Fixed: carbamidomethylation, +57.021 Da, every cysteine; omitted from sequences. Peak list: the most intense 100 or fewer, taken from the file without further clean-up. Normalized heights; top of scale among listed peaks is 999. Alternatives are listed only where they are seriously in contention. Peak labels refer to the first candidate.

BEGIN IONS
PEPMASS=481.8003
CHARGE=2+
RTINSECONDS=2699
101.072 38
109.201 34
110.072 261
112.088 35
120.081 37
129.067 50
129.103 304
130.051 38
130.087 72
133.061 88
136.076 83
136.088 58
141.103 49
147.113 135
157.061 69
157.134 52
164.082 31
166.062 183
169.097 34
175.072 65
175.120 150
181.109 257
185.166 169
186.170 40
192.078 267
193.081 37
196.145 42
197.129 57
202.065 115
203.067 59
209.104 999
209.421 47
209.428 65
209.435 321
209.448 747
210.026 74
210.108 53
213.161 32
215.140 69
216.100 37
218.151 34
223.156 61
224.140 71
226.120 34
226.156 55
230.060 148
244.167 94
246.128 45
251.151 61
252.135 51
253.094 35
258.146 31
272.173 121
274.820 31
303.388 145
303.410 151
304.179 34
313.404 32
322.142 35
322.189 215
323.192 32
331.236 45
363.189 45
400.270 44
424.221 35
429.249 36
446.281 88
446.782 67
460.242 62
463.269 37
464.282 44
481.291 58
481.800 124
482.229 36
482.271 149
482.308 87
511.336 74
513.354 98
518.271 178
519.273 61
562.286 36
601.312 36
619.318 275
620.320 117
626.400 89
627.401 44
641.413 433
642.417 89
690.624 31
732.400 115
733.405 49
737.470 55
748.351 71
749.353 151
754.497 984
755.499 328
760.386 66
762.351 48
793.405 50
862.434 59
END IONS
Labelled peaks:
mz,ion
209.104,b2
754.497,y6
641.413,y5
755.499,y6 iso1
129.103,y1-H2O
110.072,H immonium
181.109,a2
322.189,b3
147.113,y1
481.800,precursor²⁺
513.354,y4
244.167,y2
642.417,y5 iso1
446.281,y7²⁺
511.336,int LQIR
130.087,y1-NH3
446.782,y7²⁺ iso1
226.156,y2-H2O
737.470,y6-NH3
400.270,y3
101.072,Q immonium
112.088,R-NH3 immonium
304.179,b3-H2O
323.192,b3 iso1
Top candidate: AHLQIRPK
ID confidence: secure
Modifications: none
Chemical formula: C43H75N15O10
Precursor error: +4.1 ppm
Protein: GH05406p (mRpS30, Q9VXP3)
Location: 321-328
Taxon: Drosophila melanogaster
Neutral mass: 961.586 Da

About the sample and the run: The sample under study is from Drosophila melanogaster. For digestion, trypsin was used. Fragmentation: HCD.